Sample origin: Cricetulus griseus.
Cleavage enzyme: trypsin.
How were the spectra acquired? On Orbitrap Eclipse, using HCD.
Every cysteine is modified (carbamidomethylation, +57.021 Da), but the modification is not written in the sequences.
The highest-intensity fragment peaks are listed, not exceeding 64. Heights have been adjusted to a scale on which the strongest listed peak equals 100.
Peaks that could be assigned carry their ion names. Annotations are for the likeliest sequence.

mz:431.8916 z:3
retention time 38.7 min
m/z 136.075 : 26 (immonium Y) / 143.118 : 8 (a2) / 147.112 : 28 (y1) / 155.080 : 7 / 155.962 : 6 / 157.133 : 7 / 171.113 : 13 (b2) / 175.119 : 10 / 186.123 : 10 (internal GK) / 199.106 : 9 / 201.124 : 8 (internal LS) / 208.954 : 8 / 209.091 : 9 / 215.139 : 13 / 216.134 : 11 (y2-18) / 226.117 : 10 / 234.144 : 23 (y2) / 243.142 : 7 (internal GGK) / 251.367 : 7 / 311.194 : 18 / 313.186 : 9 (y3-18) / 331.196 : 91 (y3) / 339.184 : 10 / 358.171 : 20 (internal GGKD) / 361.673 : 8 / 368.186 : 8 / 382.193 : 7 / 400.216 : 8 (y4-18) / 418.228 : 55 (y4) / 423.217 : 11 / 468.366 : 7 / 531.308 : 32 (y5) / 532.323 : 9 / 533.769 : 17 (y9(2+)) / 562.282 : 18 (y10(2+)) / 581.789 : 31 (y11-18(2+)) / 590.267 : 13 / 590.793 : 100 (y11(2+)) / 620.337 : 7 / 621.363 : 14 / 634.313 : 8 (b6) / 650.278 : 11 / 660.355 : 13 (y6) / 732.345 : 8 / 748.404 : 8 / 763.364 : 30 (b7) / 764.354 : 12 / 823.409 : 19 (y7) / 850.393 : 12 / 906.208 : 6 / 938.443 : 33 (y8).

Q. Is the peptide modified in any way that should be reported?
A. The answer is no.

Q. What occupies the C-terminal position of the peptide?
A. K = lysine.

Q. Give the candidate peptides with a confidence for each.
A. {"LGGKDYELSPSK": "almost certain, 99%"}